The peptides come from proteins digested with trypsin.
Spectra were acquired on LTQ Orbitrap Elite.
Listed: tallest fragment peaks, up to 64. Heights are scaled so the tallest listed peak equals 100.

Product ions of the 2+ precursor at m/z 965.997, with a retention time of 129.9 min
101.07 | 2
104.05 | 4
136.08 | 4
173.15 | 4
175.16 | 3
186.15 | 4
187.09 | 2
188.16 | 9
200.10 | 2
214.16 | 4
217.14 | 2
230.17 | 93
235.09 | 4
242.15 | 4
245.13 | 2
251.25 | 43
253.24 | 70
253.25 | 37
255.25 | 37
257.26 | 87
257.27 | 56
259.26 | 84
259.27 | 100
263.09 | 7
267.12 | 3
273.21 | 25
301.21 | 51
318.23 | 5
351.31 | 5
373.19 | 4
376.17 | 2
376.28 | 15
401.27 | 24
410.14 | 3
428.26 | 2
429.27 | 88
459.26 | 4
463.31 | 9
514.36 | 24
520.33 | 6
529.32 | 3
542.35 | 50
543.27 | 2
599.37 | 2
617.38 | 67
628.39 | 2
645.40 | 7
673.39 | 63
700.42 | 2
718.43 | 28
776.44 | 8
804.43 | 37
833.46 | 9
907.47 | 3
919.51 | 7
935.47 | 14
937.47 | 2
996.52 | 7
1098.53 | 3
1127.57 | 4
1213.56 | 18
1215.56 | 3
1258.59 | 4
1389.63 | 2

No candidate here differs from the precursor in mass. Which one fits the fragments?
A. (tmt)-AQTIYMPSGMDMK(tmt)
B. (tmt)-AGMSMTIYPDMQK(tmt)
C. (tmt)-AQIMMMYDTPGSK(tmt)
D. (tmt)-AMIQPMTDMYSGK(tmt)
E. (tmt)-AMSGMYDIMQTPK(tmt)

Option C, (tmt)-AQIMMMYDTPGSK(tmt). The number of matched b and y ions is 3 for A, 2 for B, 18 for C, 5 for D and 3 for E.

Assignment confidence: 0.99
Ion assignments: 376.28 [y1]; 463.31 [y2]; 520.33 [y3]; 617.38 [y4]; 718.43 [y5]; 833.46 [y6]; 996.52 [y7]; 1127.57 [y8]; 1258.59 [y9]; 1389.63 [y10]; 301.21 [b1]; 429.27 [b2]; 542.35 [b3]; 673.39 [b4]; 804.43 [b5]; 935.47 [b6]; 1098.53 [b7]; 1213.56 [b8]; 599.37 [y4-H2O]; 700.42 [y5-H2O]; 273.21 [a1]; 401.27 [a2]; 514.36 [a3]; 645.40 [a4]; 776.44 [a5]; 907.47 [a6]; 214.16 [QI-CO internal]; 217.14 [IM-CO internal]; 235.09 [MM-CO internal]; 242.15 [QI internal]; 245.13 [IM internal]; 263.09 [MM internal]; 373.19 [QIM internal]; 376.17 [IMM internal]; 410.14 [MYD internal]; 101.07 [imm(Q)]; 104.05 [imm(M)]; 136.08 [imm(Y)]; 230.17 [tag ion]